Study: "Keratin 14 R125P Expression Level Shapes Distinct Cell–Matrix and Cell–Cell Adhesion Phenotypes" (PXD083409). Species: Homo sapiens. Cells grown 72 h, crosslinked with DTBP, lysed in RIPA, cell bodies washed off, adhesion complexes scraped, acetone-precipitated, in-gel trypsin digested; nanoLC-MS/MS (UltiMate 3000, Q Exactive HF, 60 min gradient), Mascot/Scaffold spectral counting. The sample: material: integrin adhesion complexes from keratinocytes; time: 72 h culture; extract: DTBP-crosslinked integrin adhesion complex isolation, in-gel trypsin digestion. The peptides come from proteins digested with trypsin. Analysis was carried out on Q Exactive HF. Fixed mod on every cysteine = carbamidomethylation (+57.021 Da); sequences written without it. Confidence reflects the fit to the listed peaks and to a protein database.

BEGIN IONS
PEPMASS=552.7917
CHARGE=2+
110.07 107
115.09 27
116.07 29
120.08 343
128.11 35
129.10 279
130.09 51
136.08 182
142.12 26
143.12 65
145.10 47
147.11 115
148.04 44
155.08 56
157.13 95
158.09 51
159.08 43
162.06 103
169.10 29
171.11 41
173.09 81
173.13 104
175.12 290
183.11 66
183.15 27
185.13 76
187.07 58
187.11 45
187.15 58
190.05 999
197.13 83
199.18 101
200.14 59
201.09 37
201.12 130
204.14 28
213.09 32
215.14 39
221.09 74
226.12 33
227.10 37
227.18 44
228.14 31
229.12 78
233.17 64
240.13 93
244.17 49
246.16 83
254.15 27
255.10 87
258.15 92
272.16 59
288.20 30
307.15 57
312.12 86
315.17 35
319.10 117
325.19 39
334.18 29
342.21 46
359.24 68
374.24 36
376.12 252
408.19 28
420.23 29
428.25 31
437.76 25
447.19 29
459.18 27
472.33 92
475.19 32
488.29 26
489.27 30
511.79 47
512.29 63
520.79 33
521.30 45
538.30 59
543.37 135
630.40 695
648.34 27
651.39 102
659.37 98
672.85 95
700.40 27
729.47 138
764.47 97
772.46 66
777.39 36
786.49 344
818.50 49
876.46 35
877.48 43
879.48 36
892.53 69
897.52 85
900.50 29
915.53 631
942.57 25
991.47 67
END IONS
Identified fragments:
175.12 y1
246.16 y2
359.24 y3
472.33 y4
543.37 y5
630.40 y6
729.47 y7
786.49 y8
915.53 y9
190.05 b1
319.10 b2
376.12 b3
475.19 b4
158.09 y1-NH3
342.21 y3-NH3
897.52 y9-H2O
255.10 b2-CH4SO
312.12 b3-CH4SO
162.06 a1
447.19 a4
520.79 precursor-CH4SO++
157.13 internal AL-CO
159.08 internal SA
169.10 internal VS-H2O
185.13 internal AL
187.07 internal EG
187.11 internal VS
199.18 internal LL-CO
227.18 internal LL
240.13 internal VSA-H2O
254.15 internal SAL-H2O
258.15 internal VSA
272.16 internal SAL
315.17 internal GVSA
First choice: [Acetyl]-M[Oxidation]EGVSALLAR - 0.99
Modifications: acetylation on the N-terminus and oxidation on M1; Elemental formula: C46H81N13O16S; Calculated monoisotopic mass: 1103.5645 Da; Bond coverage: 9 of 9; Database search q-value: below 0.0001; Precursor neutral mass: 1103.569 Da; Order not shown by the fragments: none